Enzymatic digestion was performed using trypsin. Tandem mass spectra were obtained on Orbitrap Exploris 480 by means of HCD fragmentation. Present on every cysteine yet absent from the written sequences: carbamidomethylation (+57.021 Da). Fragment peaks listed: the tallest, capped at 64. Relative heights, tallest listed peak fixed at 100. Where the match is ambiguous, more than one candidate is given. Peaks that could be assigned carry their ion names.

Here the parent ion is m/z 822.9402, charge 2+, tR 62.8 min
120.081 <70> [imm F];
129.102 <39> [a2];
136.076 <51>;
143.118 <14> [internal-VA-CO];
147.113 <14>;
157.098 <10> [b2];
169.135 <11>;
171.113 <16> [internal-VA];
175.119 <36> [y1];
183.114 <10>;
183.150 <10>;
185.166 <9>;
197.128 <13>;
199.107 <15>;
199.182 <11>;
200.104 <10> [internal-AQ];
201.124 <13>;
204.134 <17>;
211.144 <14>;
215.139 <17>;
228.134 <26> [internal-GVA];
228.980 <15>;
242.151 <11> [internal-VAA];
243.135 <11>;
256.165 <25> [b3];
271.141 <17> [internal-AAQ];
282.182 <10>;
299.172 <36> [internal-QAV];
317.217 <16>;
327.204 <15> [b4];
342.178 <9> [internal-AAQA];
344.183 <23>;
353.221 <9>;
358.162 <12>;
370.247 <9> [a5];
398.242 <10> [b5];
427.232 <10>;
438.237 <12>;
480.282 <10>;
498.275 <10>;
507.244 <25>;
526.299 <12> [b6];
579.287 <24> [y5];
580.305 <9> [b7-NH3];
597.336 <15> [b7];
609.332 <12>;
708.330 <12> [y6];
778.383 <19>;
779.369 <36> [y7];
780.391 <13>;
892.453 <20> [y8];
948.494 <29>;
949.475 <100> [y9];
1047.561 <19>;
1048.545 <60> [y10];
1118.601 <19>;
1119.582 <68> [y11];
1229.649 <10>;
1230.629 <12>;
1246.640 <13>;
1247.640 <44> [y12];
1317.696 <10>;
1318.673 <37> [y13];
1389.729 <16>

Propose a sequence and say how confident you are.
VGVAAQAVGIAQ(+0.98)GAFER
Assignment confidence: 99%

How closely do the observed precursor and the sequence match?
Calculated m/z: 822.9388; error: +1.7 ppm.

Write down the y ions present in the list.
y1, y5, y6, y7, y8, y9, y10, y11, y12 and y13.

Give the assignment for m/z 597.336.
What appears at m/z 597.336 is b7, namely the first 7 residues (VGVAAQA), charge 1+.

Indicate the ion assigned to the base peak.
m/z 949.475 is due to y9, that is, the last 9 residues (GIAQGAFER), charge 1+.